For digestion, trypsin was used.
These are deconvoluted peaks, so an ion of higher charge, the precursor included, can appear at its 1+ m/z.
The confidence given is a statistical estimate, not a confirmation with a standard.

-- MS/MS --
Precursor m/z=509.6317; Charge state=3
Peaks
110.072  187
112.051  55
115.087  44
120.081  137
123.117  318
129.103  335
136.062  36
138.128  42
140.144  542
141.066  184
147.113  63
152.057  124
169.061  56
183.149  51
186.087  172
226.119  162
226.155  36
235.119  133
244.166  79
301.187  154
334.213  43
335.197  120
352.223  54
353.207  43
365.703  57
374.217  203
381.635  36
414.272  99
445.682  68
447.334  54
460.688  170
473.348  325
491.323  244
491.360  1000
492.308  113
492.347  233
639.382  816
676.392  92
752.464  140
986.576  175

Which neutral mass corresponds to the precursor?
The value is 1525.873 Da, the product of (m/z − 1.00728) and 3.

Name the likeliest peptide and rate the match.
ANLKNPHLPQLGPK (0.99)

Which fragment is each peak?
110.07 immonium H
129.10 y1-H2O+
147.11 y1+
169.06 b2-NH3+
186.09 b2+
226.16 y2-H2O+
244.17 y2+
301.19 y3+
414.27 y4+
639.38 y6+
752.46 y7+
986.58 y9+

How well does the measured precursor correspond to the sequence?
The expected m/z is 509.6316, making the error +0.2 ppm.

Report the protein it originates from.
Calponin-homology (CH) domain-containing protein (A0A913WXR1), residues 131 to 144.

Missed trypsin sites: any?
The peptide has 1, after K4.